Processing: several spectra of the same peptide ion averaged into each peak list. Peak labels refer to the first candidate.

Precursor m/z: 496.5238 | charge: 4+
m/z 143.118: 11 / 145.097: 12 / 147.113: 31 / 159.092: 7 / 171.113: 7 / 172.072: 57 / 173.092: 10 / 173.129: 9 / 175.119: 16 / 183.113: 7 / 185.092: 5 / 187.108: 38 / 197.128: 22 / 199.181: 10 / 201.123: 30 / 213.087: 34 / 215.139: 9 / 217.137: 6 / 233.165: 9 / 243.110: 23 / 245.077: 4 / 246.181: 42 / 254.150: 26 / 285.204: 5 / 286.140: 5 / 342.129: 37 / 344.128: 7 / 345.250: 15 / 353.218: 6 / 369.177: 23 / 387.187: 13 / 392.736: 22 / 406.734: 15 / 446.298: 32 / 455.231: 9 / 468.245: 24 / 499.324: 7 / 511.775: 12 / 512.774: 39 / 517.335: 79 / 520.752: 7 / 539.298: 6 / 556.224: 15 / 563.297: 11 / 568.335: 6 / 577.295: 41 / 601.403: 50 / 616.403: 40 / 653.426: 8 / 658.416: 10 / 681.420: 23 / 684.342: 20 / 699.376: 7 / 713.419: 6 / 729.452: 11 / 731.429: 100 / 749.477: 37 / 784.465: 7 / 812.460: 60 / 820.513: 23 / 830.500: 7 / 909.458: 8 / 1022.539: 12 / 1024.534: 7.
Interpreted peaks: 147.113 (y1); 246.181 (y2); 345.250 (y3); 173.129 (y3(2+)); 446.298 (y4); 517.335 (y5); 616.403 (y6); 731.429 (y7); 830.500 (y8); 285.204 (b2); 568.335 (b4); 681.420 (b5); 812.460 (b6); 406.734 (b6(2+)); 1024.534 (b8); 512.774 (b8(2+)); 577.295 (b9(2+)); 684.342 (b11(2+)); 215.139 (y4-NH3(2+)); 499.324 (y5-H2O); 713.419 (y7-H2O); 699.376 (y13-H2O(2+)); 653.426 (a5); 784.465 (a6); 143.118 (internal VA-CO); 145.097 (internal AT-CO); 171.113 (internal VA); 173.092 (internal AT); 183.113 (internal TV-H2O); 185.092 (internal PD-CO); 201.123 (internal TV); 213.087 (internal PD); 245.077 (internal DE); 286.140 (internal DVA); 342.129 (internal PDE); 344.128 (internal MPD); 387.187 (internal DVAT); 556.224 (internal PDEVD); 159.092 (immonium W)
Top candidate: RKPWIMPDEVDVATVVK [confident]
Elemental formula: C90H147N23O25S; Monoisotopic mass: 1982.0659 Da; Share of listed intensity explained: 63%; Protein: Uncharacterized protein YjdI (yjdI, P0AF59)

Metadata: Organism: Escherichia coli. Precursors were fragmented using HCD.